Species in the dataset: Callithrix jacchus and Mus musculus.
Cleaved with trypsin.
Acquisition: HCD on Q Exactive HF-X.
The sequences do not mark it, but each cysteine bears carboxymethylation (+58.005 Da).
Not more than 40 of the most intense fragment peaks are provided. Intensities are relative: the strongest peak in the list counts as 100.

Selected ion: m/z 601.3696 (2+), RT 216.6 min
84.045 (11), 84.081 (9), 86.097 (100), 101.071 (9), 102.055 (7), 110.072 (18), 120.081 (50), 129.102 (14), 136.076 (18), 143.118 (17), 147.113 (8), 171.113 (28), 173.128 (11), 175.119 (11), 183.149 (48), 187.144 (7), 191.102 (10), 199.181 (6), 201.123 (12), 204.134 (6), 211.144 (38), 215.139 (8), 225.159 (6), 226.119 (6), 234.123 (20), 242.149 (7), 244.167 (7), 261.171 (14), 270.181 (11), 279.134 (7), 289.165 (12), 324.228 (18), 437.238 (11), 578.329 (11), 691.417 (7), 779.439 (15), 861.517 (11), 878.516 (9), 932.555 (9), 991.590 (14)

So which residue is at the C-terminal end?
Lysine, K.

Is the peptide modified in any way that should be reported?
No.

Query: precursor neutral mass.
From (m/z − 1.00728) × 2 we get 1200.725 Da.

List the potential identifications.
1) VAVAGLLGFGLGK	0.99

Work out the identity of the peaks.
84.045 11 unknown
84.081 9 imm(K-NH3)
86.097 100 imm(L/I)
101.071 9 unknown
102.055 7 unknown
110.072 18 unknown
120.081 50 imm(F)
129.102 14 y1-H2O
136.076 18 unknown
143.118 17 a2
147.113 8 y1
171.113 28 b2
173.128 11 unknown
175.119 11 unknown
183.149 48 unknown
187.144 7 unknown
191.102 10 unknown
199.181 6 unknown
201.123 12 unknown
204.134 6 y2
211.144 38 unknown
215.139 8 unknown
225.159 6 unknown
226.119 6 unknown
234.123 20 unknown
242.149 7 internal AVA
244.167 7 unknown
261.171 14 unknown
270.181 11 b3
279.134 7 unknown
289.165 12 unknown
324.228 18 unknown
437.238 11 unknown
578.329 11 y6
691.417 7 y7
779.439 15 unknown
861.517 11 y9
878.516 9 unknown
932.555 9 y10
991.590 14 unknown

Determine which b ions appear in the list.
b2 and b3.

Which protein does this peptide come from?
OCIA domain containing 2 (OCIAD2, A0A8I3X5Z6, Callithrix jacchus), residues 133 to 145.